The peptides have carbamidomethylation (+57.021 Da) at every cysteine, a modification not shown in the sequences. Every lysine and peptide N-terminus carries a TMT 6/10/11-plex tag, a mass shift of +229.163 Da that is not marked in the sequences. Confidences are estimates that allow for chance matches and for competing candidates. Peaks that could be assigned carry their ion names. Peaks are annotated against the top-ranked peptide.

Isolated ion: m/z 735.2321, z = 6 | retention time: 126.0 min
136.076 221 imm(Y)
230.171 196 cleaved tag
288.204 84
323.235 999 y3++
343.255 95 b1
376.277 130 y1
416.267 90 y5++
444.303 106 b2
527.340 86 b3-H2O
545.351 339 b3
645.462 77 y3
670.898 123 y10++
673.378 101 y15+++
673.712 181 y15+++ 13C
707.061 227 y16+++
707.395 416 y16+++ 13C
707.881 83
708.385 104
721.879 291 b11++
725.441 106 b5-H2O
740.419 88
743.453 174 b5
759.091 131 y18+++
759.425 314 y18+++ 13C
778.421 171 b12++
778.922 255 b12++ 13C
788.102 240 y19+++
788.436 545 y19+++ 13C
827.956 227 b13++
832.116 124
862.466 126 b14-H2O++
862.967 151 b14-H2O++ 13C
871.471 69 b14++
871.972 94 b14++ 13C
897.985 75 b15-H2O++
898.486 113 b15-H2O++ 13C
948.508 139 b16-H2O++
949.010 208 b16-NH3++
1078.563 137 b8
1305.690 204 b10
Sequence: LTTPTYGDLNHLVSATMSGVTTCLRFPGQLNADLRK
Chance of being right: 0.99
Molecular formula: C187[13C]8H319N51[15N]2O58S2
Cleavages seen: 18 of 35
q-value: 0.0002
Measured neutral mass: 4405.349 Da

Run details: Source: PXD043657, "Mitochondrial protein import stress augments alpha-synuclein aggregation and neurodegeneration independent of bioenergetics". The sample was sourced from Mus musculus. Peptides were produced with trypsin as the protease. Recorded on Orbitrap Fusion Lumos.